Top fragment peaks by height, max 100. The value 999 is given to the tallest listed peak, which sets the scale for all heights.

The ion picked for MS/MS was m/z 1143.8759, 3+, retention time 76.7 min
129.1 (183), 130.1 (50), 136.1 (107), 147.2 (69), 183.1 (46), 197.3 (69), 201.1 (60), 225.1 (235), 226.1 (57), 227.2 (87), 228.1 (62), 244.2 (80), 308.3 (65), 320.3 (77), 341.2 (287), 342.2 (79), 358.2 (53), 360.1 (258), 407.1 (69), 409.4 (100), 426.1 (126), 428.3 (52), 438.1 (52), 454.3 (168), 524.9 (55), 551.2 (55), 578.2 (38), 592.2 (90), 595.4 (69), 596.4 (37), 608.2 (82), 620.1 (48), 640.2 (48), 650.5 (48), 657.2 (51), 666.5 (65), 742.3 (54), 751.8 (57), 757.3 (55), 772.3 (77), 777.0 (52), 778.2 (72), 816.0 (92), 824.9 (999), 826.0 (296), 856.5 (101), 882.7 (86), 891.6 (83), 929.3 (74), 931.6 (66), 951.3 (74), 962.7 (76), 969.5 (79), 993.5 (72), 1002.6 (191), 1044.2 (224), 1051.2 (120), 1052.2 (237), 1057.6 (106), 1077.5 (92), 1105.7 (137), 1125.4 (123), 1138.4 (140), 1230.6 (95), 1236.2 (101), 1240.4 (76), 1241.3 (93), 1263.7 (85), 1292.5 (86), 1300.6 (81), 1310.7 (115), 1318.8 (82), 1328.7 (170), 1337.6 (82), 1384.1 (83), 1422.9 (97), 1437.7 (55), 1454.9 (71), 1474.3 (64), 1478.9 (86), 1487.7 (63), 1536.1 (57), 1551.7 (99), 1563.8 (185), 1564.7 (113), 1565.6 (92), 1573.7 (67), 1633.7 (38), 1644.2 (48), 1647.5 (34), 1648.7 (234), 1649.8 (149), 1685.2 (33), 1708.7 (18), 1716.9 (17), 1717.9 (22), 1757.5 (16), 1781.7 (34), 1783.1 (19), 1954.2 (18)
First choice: SHC[Dioxidation]IAEVEKDAIPENLPPLTADFAEDKDVCK
Confidence: good, 90%
Competing matches: -
Elemental formula: C147H233N37O53S2
Theoretical neutral mass: 3428.6116 Da
Precursor error: -1.7 ppm
Share of listed intensity explained: 35%
Bond coverage: 11 of 30
Organism: Bos taurus
Stretches of unproven order: S1-H2, I4-V7, E8-A11, P13-L16, P18-T20, A21-F23, A24-D26, K27-C30
Matched peaks:
  129.1 y1-H2O
  147.2 y1
  225.1 b2
  360.1 b3
  454.3 y8++
  592.2 y5
  608.2 b11++
  772.3 b7
  816.0 y15-H2O++
  824.9 y15++
  882.7 b16-H2O++
  891.6 b16++
  1240.4 y11
  1300.6 a12
  1310.7 b12-H2O
  1328.7 b12
  1437.7 y13-NH3
  1536.1 y28++
  1551.7 y14
  1648.7 y15
  1649.8 y15 isotope
  1781.7 b16

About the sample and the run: The sample was obtained from Xenopus laevis. Protein cleavage by trypsin. Spectra were acquired by HCD fragmentation; the instrument was Orbitrap Fusion. Expect fragment mass errors of up to 0.5 m/z.